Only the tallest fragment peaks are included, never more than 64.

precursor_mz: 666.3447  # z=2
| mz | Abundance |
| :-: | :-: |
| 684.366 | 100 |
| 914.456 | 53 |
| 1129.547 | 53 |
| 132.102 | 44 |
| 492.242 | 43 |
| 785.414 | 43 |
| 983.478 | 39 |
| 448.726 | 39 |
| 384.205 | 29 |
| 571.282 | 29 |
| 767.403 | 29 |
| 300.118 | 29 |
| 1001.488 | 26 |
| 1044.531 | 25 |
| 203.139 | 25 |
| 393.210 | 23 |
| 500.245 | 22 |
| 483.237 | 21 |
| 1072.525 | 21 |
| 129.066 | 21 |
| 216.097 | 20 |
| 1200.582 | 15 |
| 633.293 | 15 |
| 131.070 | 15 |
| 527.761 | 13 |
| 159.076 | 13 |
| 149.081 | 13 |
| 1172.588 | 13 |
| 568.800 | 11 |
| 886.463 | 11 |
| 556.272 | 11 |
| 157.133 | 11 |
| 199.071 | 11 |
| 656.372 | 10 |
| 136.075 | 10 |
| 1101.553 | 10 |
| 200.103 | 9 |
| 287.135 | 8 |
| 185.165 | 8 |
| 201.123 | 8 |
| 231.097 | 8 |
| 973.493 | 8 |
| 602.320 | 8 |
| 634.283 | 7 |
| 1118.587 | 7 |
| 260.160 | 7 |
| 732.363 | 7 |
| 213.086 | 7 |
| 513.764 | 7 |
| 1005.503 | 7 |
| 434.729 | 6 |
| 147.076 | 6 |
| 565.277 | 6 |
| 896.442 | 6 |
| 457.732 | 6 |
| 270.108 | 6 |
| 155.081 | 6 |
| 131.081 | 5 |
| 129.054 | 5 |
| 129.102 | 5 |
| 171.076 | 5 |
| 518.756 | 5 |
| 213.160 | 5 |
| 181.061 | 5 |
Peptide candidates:
1. RVEDALTESAGAL: 0.99
Modified residues: none; Elemental formula: C55H94N16O22; Theoretical neutral mass: 1330.6729 Da; Precursor mass error: +1.5 ppm; Intensity explained: 77%; Backbone bonds with an ion: 9 of 12; Observed mass: 1330.675 Da; Specificity: one end was not made by the enzyme
Explained peaks:
y1+: 132.102
y2+: 203.139
y3+: 260.160
b4+: 500.245
b5+: 571.282
b6+: 684.366
b7+: 785.414
b7++: 393.210
b8+: 914.456
b8++: 457.732
b9+: 1001.488
b10+: 1072.525
b11+: 1129.547
b11++: 565.277
b12+: 1200.582
b7-H2O+: 767.403
b7-H2O++: 384.205
b8-H2O+: 896.442
b8-H2O++: 448.726
b9-H2O+: 983.478
b9-H2O++: 492.242
b10-H2O++: 527.761
b11-H2O++: 556.272
a6+: 656.372
a8+: 886.463
a9+: 973.493
a10+: 1044.531
a11+: 1101.553
a12+: 1172.588
internal AG: 129.066
internal SA-CO: 131.081
internal SA: 159.076
internal AGA: 200.103
internal TE-H2O: 213.086
internal SAG: 216.097
internal TE: 231.097
internal SAGA: 287.135

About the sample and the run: The origin of the sample is Marchantia polymorpha. The protease here was trypsin. MS instrument: Orbitrap Exploris 480 | fragmentation: HCD.